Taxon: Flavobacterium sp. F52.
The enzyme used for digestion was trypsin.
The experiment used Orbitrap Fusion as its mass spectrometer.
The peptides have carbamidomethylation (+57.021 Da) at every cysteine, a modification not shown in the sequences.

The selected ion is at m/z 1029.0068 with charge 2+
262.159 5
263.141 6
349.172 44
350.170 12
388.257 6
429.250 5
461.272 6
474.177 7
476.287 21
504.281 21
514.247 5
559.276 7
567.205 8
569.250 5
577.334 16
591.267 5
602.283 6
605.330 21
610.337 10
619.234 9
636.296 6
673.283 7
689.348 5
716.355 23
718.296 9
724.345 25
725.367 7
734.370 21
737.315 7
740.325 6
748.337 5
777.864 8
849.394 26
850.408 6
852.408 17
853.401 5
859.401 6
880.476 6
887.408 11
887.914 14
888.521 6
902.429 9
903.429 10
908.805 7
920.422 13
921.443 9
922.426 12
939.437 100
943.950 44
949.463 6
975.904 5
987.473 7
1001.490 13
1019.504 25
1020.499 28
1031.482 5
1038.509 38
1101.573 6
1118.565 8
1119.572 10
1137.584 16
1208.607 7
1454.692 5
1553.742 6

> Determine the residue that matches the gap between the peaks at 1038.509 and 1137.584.
The two peaks differ by 99.075; this matches valine (V), residue mass 99.068.

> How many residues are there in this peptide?
It has 19 residues.

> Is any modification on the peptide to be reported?
Negative.

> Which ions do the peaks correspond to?
y3 +SDK	349.172
y6 +DFI	724.345
y7 +Q	852.408
y8 +S	939.437
y9 +V	1038.509
y10 +V	1137.584
y11 +A	1208.607
y14 +TED	1553.742
y16^2 +GY	887.408
y17^2 +L	943.950
b5	504.281
b6 +T	605.330
b7 +E	734.370
b8 +D	849.394
b9 +A	920.422
b10 +V	1019.504
b11 +V	1118.565
y8-H2O	921.443
y8-NH3	922.426
y10-H2O	1119.572
b7-H2O	716.355
b9-H2O	902.429
b10-H2O	1001.490
a5	476.287
a6	577.334
p-NH3^2	1020.499
y16^2 iso1	887.914
b9-H2O iso1	903.429

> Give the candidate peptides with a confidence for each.
GILGYTEDAVVSQDFISDK
Confidence: very high

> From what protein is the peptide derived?
Glyceraldehyde-3-phosphate dehydrogenase (gapA, A0A1G5HCQ8, Flavobacterium anhuiense), residues 271 to 289.